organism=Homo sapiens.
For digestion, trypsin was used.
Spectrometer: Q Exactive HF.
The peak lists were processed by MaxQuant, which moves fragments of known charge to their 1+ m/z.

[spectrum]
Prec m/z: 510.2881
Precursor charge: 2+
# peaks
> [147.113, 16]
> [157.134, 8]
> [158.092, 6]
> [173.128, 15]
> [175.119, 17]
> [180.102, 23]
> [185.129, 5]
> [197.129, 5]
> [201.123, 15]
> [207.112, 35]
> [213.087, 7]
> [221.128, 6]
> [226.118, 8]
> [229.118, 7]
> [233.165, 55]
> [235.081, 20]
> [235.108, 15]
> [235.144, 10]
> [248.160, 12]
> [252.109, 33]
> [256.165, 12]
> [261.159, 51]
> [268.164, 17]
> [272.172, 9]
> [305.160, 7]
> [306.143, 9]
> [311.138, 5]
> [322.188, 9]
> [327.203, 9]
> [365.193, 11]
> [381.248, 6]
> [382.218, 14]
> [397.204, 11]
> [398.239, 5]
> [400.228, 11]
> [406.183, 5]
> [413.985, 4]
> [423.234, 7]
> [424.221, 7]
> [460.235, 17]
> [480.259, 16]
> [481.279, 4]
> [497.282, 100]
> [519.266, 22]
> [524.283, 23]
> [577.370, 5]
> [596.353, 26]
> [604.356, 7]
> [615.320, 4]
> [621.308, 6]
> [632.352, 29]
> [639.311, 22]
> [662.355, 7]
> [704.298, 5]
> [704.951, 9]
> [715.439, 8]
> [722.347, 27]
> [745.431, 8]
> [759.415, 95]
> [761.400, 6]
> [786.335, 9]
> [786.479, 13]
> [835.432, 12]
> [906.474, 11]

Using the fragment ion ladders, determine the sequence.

The precursor ion at m/z 510.2881 carries charge 2+, so its neutral mass is 1018.562 Da.

y ions read from the C-terminal end; the starting point is water plus a proton (19.018):
y2 272.172: +253.154 = perhaps P + R (order unknown)
y3 400.228: +128.056 = Q
y4 497.282: +97.054 = P
y5 596.353: +99.071 = V
y6 759.415: +163.062 = Y
y7 906.474: +147.059 = F
Difference between MH+ and the last y ion: 113.09 = L/I

With a proton (1.007) as the starting point, the b ladder from the N-terminus reads:
b2 261.159: +260.152 = perhaps F + L/I (order unknown)
b3 424.221: +163.062 = Y

Combined: LFYVPQ<gap 253.154>. These steps give only the mass of each gap. Each L may be isoleucine.

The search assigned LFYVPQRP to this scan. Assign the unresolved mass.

- RP: calculated 253.154, observed 253.154
Peptide mass: 1018.560 Da (calculated).

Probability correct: 0.99
Matched peaks: 233.165 -> a2, 261.159 -> b2, 272.172 -> y2, 382.218 -> y3-H2O, 400.228 -> y3, 424.221 -> b3, 480.259 -> y4-NH3, 497.282 -> y4, 596.353 -> y5, 759.415 -> y6, 906.474 -> y7